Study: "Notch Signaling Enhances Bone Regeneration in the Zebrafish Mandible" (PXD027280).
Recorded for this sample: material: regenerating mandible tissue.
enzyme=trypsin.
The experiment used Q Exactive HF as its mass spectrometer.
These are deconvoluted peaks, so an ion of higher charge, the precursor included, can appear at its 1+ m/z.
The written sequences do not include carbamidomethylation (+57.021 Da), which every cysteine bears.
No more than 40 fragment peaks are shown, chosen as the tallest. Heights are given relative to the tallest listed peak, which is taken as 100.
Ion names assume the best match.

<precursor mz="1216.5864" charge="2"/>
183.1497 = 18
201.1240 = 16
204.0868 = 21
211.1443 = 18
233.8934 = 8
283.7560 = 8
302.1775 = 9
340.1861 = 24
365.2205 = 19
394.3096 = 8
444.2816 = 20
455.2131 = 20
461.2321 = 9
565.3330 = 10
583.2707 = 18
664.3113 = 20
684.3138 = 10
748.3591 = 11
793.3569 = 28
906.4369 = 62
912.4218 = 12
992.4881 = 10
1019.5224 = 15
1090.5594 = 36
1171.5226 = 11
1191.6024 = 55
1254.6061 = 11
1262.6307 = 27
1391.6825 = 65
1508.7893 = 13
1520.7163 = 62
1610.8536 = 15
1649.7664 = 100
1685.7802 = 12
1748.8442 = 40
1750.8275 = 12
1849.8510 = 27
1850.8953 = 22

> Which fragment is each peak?
664.31: y5
793.36: y6
906.44: y7
1019.52: y8
1090.56: y9
1191.60: y10
1262.63: y11
1391.68: y12
1520.72: y13
1649.77: y14
1748.84: y15
1849.85: y16
211.14: b2
340.19: b3
455.21: b4
583.27: b5
684.31: b6
912.42: b8
1750.83: b16-H2O
183.15: a2
201.12: internal TV

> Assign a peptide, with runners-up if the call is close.
PLEDQTVEEEATAILECELSR, 0.90